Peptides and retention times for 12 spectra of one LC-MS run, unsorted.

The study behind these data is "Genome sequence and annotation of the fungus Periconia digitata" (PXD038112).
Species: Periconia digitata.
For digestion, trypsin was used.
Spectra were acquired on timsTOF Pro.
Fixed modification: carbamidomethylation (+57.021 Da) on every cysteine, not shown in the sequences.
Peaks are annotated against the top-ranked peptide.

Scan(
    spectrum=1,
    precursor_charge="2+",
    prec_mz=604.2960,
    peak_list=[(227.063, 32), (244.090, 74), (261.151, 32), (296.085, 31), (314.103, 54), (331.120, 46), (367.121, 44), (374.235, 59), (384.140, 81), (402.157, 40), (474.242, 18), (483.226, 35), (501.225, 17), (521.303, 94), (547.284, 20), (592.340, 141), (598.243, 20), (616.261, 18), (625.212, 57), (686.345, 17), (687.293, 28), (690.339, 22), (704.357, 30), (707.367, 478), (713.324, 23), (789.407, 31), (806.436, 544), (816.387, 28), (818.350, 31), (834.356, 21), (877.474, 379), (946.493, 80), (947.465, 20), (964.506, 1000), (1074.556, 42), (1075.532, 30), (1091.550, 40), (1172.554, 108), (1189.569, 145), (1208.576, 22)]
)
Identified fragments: 261.151 = y2+ +NK | 374.235 = y3+ +L | 521.303 = y4+ +F | 592.340 = y5+ +A | 707.367 = y6+ +D | 806.436 = y7+ +V | 877.474 = y8+ +A | 964.506 = y9+ +S | 244.090 = b2+ +DQ | 331.120 = b3+ +S | 402.157 = b4+ +A | 501.225 = b5+ +V | 616.261 = b6+ +D | 687.293 = b7+ +A | 834.356 = b8+ +F | 690.339 = y6-NH3+ | 789.407 = y7-NH3+ | 946.493 = y9-H2O+ | 947.465 = y9-NH3+ | 474.242 = y9-NH3++ | 1074.556 = y10-H2O+ | 1075.532 = y10-NH3+ | 227.063 = b2-NH3+ | 314.103 = b3-NH3+ | 483.226 = b5-H2O+ | 598.243 = b6-H2O+
Top candidate: DQSAVDAFLNK - 99%
RT: 29.6 min

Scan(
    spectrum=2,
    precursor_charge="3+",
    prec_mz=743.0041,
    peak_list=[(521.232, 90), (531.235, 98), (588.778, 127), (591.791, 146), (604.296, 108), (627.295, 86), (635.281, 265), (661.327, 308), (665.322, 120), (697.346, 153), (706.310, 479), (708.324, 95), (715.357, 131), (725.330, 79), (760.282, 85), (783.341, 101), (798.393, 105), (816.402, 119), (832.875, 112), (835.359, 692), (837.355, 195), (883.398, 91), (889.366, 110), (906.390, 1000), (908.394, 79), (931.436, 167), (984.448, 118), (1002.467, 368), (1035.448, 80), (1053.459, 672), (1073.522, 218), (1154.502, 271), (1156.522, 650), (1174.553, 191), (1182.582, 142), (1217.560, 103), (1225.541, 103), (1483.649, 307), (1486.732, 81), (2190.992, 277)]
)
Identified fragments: 521.232 = y5+ | 635.281 = y6+ +N | 706.310 = y7+ +A | 835.359 = y8+ +E | 906.390 = y9+ +A | 1053.459 = y10+ +F | 1154.502 = y11+ +T | 1225.541 = y12+ +A | 715.357 = b7+ | 816.402 = b8+ +T | 931.436 = b9+ +D | 1002.467 = b10+ +A | 1073.522 = b11+ +A | 1174.553 = b12+ +T | 889.366 = y9-NH3+ | 1035.448 = y10-H2O+ | 783.341 = y16-H2O++ | 832.875 = y17-H2O++ | 883.398 = y18-H2O++ | 627.295 = b6-NH3+ | 697.346 = b7-H2O+ | 798.393 = b8-H2O+ | 984.448 = b10-H2O+ | 1156.522 = b12-H2O+
Top candidate: QSVETVATDAATFAEANGMADK - 99%
RT: 33.0 min

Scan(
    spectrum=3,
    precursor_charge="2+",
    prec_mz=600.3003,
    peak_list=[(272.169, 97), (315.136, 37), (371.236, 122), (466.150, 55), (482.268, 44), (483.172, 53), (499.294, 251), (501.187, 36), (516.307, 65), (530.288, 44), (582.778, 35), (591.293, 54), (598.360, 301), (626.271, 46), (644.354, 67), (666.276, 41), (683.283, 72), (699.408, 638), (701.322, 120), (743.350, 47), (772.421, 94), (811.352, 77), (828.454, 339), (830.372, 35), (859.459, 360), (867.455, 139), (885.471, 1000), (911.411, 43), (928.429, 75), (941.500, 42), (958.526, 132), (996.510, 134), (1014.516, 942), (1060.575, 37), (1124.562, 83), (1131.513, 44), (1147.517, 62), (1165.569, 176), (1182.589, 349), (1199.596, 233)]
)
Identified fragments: 272.169 = y2+ +PR | 371.236 = y3+ +V | 499.294 = y4+ +Q | 598.360 = y5+ +V | 699.408 = y6+ +T | 828.454 = y7+ +E | 885.471 = y8+ +G | 1014.516 = y9+ +E | 501.187 = b5+ | 928.429 = b9+ | 482.268 = y4-NH3+ | 867.455 = y8-H2O+ | 996.510 = y9-H2O+ | 1124.562 = y10-H2O+ | 483.172 = b5-H2O+ | 683.283 = b7-H2O+ | 811.352 = b8-H2O+ | 911.411 = b9-NH3+ | 591.293 = precursor-H2O++ | 1199.596 = precursor+
Top candidate: GQEGETVQVPR - 99%
RT: 13.0 min

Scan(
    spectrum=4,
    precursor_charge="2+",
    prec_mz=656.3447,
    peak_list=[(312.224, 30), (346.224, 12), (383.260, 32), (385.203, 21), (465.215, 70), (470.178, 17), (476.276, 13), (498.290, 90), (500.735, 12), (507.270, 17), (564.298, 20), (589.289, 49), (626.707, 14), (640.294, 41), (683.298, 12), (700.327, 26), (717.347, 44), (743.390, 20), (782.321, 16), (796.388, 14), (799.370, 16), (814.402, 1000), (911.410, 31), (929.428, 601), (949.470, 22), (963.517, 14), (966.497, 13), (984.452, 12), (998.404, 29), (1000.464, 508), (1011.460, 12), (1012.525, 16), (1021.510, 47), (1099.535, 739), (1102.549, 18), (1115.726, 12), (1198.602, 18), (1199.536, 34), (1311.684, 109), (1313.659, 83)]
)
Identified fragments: 589.289 = y5+ | 717.347 = y6+ +Q | 814.402 = y7+ +P | 929.428 = y8+ +D | 465.215 = y8++ | 1000.464 = y9+ +A | 500.735 = y9++ | 1099.535 = y10+ +V | 1198.602 = y11+ +V | 312.224 = b3+ +IVV | 383.260 = b4+ +A | 498.290 = b5+ +D | 700.327 = y6-NH3+ | 796.388 = y7-H2O+ | 911.410 = y8-H2O+ | 949.470 = b9-H2O+ | 1311.684 = precursor+ | 385.203 = internal VVAD | 640.294 = internal PQEDVA
Top candidate: IVVADPQEDVAR - 99%
RT: 19.7 min

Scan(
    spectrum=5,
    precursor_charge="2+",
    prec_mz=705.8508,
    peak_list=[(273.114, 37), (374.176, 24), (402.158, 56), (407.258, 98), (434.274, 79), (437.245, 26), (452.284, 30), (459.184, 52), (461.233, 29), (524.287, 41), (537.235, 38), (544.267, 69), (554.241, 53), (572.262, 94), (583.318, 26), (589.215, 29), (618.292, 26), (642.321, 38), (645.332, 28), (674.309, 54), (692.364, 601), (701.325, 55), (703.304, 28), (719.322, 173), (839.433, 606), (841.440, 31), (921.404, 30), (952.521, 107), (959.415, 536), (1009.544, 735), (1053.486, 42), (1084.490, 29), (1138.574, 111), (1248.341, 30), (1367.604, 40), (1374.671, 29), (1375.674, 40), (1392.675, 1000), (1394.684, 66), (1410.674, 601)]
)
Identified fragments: 437.245 = y3+ +YVR | 524.287 = y4+ +S | 692.364 = y6+ +PA | 839.433 = y7+ +F | 952.521 = y8+ +I | 1009.544 = y9+ +G | 1138.574 = y10+ +E | 273.114 = b3+ +SGQ | 402.158 = b4+ +E | 459.184 = b5+ +G | 572.262 = b6+ +I | 719.322 = b7+ +F | 554.241 = b6-H2O+ | 701.325 = b7-H2O+ | 544.267 = a6+
Top candidate: SGQEGIFPASYVR - 99%
RT: 28.4 min

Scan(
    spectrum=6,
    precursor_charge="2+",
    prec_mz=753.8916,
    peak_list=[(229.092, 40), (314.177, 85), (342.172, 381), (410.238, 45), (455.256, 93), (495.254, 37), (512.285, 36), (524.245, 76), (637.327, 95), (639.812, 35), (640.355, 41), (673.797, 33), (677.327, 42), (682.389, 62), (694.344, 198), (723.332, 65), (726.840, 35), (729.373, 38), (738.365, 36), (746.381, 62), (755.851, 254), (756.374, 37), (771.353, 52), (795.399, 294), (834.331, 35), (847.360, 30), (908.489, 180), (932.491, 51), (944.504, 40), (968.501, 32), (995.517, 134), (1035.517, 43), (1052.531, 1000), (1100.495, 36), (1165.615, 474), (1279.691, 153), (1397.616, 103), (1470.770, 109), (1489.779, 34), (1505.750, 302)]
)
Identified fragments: 524.245 = y4+ | 637.327 = y5+ +I | 694.344 = y6+ +G | 795.399 = y7+ +T | 908.489 = y8+ +L | 995.517 = y9+ +S | 1052.531 = y10+ +G | 1165.615 = y11+ +I | 229.092 = b2+ +NN | 342.172 = b3+ +I | 455.256 = b4+ +I | 512.285 = b5+ +G | 677.327 = y6-NH3+ | 1035.517 = y10-NH3+ | 495.254 = b5-NH3+ | 314.177 = a3+
Top candidate: NNIIGSLTGIGYER - 99%
RT: 33.7 min

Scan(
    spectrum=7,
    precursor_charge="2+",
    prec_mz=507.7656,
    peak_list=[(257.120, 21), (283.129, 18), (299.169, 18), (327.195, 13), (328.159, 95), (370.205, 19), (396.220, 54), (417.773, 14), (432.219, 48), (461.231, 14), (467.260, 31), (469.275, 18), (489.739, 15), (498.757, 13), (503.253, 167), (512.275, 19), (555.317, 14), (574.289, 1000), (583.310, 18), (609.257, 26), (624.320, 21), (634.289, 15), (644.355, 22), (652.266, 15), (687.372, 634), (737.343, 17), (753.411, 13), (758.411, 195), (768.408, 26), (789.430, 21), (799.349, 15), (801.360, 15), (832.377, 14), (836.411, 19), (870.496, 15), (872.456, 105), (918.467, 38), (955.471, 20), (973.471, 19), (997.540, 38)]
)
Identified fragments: 432.219 = y4+ | 503.253 = y5+ +A | 574.289 = y6+ +A | 687.372 = y7+ +I | 758.411 = y8+ +A | 872.456 = y9+ +N | 257.120 = b3+ +AAN | 328.159 = b4+ +A | 512.275 = b6+ +IA | 583.310 = b7+ +A | 555.317 = a7+ | 498.757 = precursor-H2O++ | 299.169 = internal NAI | 370.205 = internal ANAI
Top candidate: AANAIAAAADR - 99%
RT: 11.7 min

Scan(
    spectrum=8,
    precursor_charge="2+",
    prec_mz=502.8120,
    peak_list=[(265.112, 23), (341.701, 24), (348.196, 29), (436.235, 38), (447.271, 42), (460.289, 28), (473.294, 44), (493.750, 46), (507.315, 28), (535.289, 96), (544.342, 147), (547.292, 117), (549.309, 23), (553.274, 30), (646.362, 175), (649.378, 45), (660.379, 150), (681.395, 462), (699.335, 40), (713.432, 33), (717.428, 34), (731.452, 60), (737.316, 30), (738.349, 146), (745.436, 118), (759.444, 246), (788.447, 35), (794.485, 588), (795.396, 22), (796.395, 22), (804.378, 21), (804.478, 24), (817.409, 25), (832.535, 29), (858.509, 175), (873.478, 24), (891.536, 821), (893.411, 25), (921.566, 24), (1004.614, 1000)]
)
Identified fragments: 544.342 = y5+ | 681.395 = y6+ +H | 794.485 = y7+ +L | 891.536 = y8+ +P | 660.379 = b6+ | 759.444 = b7+ +V | 858.509 = b8+ +V | 731.452 = a7+ | 1004.614 = precursor+ | 547.292 = internal PLHAQ | 646.362 = internal PLHAQV
Top candidate: LPLHAQVVK - 99%
RT: 12.8 min

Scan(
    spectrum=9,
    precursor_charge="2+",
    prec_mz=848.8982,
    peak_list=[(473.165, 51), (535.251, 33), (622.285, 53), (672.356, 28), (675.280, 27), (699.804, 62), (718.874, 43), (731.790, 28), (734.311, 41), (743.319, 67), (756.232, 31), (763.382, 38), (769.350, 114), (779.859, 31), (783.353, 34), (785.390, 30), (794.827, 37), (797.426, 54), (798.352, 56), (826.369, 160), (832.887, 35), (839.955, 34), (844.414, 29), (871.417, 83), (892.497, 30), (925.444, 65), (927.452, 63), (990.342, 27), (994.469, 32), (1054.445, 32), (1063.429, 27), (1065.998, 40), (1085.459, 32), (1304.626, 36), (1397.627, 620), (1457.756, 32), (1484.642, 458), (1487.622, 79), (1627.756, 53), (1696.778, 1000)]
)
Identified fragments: 535.251 = y4+ | 622.285 = y5+ +S | 769.350 = y6+ +F | 826.369 = y7+ +G | 925.444 = y8+ +V | 1397.627 = y12+ | 1484.642 = y13+ +S | 871.417 = b8+ | 734.311 = y13-NH3++ | 783.353 = y14-H2O++ | 1696.778 = precursor+ | 473.165 = internal PEDM
Top candidate: LVSPEDMVGFSEMQK - 99%
RT: 33.8 min

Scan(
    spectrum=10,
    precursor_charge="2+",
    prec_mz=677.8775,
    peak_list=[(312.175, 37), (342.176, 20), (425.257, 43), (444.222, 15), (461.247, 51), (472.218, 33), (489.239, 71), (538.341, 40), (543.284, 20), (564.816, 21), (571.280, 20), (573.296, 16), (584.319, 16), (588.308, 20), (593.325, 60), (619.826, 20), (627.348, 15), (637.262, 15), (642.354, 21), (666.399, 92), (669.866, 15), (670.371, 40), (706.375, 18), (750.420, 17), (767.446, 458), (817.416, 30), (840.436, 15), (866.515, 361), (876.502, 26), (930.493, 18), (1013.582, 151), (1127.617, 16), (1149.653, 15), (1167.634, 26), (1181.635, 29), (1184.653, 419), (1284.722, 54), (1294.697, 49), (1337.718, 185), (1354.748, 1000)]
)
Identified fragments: 312.175 = y2+ +HR | 425.257 = y3+ +L | 538.341 = y4+ +L | 666.399 = y5+ +Q | 767.446 = y6+ +T | 866.515 = y7+ +V | 1013.582 = y8+ +F | 1127.617 = y9+ +N | 1184.653 = y10+ +G | 642.354 = y11++ +V | 342.176 = b4+ | 489.239 = b5+ +F | 588.308 = b6+ +V | 817.416 = b8+ +TQ | 930.493 = b9+ +L | 750.420 = y6-NH3+ | 1167.634 = y10-NH3+ | 584.319 = y10-NH3++ | 472.218 = b5-NH3+ | 571.280 = b6-NH3+ | 461.247 = a5+ | 1354.748 = precursor+
Top candidate: AVGNFVTQLLHR - 99%
RT: 32.1 min

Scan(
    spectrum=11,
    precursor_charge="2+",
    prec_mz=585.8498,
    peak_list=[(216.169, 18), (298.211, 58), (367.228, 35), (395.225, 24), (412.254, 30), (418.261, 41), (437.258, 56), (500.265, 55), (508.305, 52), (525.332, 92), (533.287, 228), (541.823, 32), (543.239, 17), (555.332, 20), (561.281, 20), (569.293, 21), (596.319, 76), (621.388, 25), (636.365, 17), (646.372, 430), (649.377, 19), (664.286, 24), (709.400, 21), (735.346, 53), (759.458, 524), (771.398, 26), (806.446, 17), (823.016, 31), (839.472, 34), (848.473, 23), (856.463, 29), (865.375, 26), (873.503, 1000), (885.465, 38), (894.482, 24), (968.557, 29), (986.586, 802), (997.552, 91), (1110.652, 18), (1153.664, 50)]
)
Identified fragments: 418.261 = y4+ | 533.287 = y5+ +D | 646.372 = y6+ +L | 759.458 = y7+ +L | 873.503 = y8+ +N | 437.258 = y8++ | 986.586 = y9+ +L | 298.211 = b3+ +ALL | 412.254 = b4+ +N | 525.332 = b5+ +L | 856.463 = y8-NH3+ | 541.823 = y10-NH3++ | 395.225 = b4-NH3+ | 508.305 = b5-NH3+ | 621.388 = b6-NH3+ | 894.482 = b9-NH3+
Top candidate: ALLNLLDSAIK - 99%
RT: 37.7 min

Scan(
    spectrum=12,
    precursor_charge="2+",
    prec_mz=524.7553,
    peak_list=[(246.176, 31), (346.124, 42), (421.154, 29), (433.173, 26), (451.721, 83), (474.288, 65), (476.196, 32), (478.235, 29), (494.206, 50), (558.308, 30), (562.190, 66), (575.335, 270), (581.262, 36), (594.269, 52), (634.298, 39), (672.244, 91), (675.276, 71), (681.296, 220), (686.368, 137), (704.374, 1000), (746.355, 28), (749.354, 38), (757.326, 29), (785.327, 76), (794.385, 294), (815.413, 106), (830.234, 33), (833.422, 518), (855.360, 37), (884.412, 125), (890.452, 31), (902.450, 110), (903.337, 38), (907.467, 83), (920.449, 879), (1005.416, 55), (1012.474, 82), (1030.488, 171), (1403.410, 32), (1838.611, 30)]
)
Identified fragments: 246.176 = y2+ +VK | 474.288 = y4+ +DI | 575.335 = y5+ +T | 704.374 = y6+ +E | 833.422 = y7+ +E | 920.449 = y8+ +S | 558.308 = y5-NH3+ | 686.368 = y6-H2O+ | 815.413 = y7-H2O+ | 451.721 = y8-H2O++ | 672.244 = b7-H2O+ | 785.327 = b8-H2O+ | 346.124 = internal SEE
Top candidate: GASEETDIVK - 99%
RT: 11.6 min